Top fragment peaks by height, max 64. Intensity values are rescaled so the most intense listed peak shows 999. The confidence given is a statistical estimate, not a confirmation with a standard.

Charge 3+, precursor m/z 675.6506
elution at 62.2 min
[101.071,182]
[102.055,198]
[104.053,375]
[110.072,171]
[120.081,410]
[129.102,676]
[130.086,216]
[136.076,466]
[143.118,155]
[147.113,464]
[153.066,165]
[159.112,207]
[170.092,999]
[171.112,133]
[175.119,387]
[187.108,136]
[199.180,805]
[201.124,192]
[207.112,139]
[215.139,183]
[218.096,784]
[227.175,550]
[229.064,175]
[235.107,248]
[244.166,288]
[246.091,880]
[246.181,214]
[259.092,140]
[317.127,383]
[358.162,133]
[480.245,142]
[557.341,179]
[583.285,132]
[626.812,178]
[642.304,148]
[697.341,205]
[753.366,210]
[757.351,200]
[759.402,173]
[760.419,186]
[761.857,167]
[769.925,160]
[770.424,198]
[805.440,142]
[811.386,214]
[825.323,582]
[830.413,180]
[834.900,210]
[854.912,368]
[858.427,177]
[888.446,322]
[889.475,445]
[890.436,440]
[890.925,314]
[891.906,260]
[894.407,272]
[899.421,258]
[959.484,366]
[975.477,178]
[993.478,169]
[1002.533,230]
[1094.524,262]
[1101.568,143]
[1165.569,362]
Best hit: NMASVEEVATVHNM[Oxidation]SYVK
ID confidence: almost certain
Mods: oxidation on M14
Elemental formula: C85H137N23O30S2
Calculated mass: 2023.9343 Da
Matched intensity: 46%
Observed mass: 2023.930 Da
Residues whose order the peaks leave open: N1-M2, E7-V8, N13-Y16
Interpreted peaks:
y1 +K: 147.113
y2 +V: 246.181
y6: 757.351
y7 +H: 894.407
y8 +V: 993.478
y9 +T: 1094.524
y10 +A: 1165.569
y10²⁺: 583.285
y12²⁺ +EV: 697.341
y13²⁺ +E: 761.857
y14²⁺ +V: 811.386
y15²⁺ +S: 854.912
y16²⁺ +A: 890.436
b2 +NM: 246.091
b3 +A: 317.127
y1-H2O: 129.102
y1-NH3: 130.086
y7-CH4SO: 830.413
y8-H2O: 975.477
y10-CH4SO: 1101.568
y16-CH4SO²⁺: 858.427
b2-NH3: 229.064
a2: 218.096
internal VEE: 358.162
immonium E: 102.055
immonium M: 104.053
immonium H: 110.072
immonium Y: 136.076

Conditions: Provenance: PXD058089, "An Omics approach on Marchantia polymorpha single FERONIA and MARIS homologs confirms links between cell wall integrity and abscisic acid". The biological material was derived from Marchantia polymorpha. Recorded for this sample: run type: fraction series; material: thallus with rhizoids; pooled conditions: Tak-1, Tak-2, Mpfer-1, Mpmri-1; extract: strong cation exchange fractionation; fraction: SCX fraction 7. enzyme=trypsin. Acquired on Q Exactive Plus with HCD.